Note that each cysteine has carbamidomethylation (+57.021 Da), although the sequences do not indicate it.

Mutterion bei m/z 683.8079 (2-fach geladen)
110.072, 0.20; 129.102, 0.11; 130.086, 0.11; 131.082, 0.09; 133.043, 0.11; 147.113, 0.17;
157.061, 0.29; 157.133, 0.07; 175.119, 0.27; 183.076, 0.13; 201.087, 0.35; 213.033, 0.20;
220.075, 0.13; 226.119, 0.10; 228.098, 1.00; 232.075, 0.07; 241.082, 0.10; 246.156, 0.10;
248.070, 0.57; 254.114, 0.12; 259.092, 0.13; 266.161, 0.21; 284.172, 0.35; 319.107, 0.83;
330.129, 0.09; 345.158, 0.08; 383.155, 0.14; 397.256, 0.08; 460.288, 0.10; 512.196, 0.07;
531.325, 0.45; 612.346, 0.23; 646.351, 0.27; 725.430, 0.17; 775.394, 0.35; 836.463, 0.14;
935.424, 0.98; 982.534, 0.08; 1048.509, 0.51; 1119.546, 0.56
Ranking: {"SCALCEDATLAR": "very strong, 99%"}
PTMs: only the fixed ones
Monoisotopic mass: 1365.6017 Da
Bonds covered: 9 of 11
Fragment assignments: 133.043 imm. C(cam), 175.119 y1, 220.075 a2, 232.075 internal CA, 246.156 y2, 248.070 b2, 319.107 b3, 345.158 internal CAL, 460.288 y4, 531.325 y5, 646.351 y6, 775.394 y7, 935.424 y8, 1048.509 y9, 1119.546 y10

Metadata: Species in the dataset: Spodoptera frugiperda and Trichoplusia ni. Recorded for this sample: strain: Sf21; material: cells; extract: tryptic peptides, high pH reversed-phase prefractionated; method: MaxQuant Andromeda peak list, HCD FTMS. Digestion of the proteins employed trypsin. Note that fragments of known charge are reported as if singly charged.